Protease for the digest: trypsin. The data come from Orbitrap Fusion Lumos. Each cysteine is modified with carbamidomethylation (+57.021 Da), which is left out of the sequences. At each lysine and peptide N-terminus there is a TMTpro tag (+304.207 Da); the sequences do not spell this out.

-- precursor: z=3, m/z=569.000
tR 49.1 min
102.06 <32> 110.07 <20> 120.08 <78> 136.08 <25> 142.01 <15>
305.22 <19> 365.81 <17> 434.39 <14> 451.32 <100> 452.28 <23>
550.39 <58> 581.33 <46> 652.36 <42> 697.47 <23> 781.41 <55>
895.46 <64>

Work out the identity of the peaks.
y1 451.32
y2 550.39
y3 697.47
b1 452.28
b2 581.33
b3 652.36
b4 781.41
b5 895.46
immonium E 102.06
immonium F 120.08
whole tag 305.22

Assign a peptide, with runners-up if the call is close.
FEAENLFVK, probability 0.99

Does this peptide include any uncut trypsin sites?
No, none.

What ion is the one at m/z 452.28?
The m/z 452.28 peak is b1, meaning the first residue (F), charge 1+.

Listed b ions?
b1, b2, b3, b4 and b5.